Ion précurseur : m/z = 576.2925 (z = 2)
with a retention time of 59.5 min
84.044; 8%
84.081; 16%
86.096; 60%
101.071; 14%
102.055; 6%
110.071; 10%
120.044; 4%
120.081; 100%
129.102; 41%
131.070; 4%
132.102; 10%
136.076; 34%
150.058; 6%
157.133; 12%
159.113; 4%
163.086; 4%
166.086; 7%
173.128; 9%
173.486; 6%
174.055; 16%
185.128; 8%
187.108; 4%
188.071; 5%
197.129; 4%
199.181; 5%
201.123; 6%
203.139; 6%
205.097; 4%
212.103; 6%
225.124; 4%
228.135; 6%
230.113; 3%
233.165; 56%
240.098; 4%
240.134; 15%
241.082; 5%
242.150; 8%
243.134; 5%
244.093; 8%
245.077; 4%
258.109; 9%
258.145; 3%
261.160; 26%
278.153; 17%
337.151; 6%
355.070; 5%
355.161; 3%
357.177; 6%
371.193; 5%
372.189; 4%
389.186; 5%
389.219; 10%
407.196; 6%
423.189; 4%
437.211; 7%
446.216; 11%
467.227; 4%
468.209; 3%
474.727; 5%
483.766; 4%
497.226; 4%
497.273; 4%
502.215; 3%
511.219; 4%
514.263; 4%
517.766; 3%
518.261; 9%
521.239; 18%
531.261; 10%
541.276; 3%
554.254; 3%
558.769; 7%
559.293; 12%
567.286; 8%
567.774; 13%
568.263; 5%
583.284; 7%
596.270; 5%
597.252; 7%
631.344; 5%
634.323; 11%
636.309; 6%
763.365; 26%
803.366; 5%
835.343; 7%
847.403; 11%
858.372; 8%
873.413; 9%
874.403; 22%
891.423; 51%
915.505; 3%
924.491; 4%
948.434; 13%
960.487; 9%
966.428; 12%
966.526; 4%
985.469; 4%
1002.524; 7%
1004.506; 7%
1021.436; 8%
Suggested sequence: FLQELNEKM - firm
Modifications: none
Elemental formula: C51H82N12O16S
Theoretical neutral mass: 1150.5692 Da
Precursor mass error: +1.0 ppm
Matched intensity: 59%
From protein: Interferon-induced protein with tetratricopeptide repeats 2 (IFIT2, P09913)
Position in protein: 438-446
Species: Homo sapiens
Observed mass: 1150.570 Da
Interpreted peaks: 84.044: E-H2O immonium; 84.081: K-NH3 immonium; 86.096: L/I immonium; 101.071: Q immonium; 102.055: E immonium; 120.081: F immonium; 150.058: y1; 225.124: int(EL-H2O); 228.135: int(LN); 230.113: int(QE-CO); 233.165: a2; 240.098: int(QE-H2O); 240.134: int(EK-H2O); 242.150: int(LQ); 243.134: int(EL); 244.093: int(NE); 258.109: int(QE); 258.145: int(EK); 261.160: b2; 278.153: y2; 357.177: int(ELN); 371.193: int(LQE); 372.189: b3-NH3; 389.186: y3-H2O; 389.219: b3; 407.196: y3; 437.211: y7-H2O++; 446.216: y7++; 518.261: b4; 521.239: y4; 567.286: precursor-H2O++; 567.774: precursor-NH3++; 631.344: b5; 634.323: y5; 763.365: y6; 873.413: y7-H2O; 874.403: y7-NH3; 891.423: y7; 1002.524: b8; 1004.506: y8

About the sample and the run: organism=Homo sapiens. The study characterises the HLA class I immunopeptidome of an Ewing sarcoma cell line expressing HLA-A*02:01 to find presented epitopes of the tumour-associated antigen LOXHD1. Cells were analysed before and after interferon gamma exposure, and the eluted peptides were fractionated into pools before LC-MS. The peptides were analyzed without enzymatic digestion. Instrument used: Orbitrap Fusion. Fragmentation used: HCD.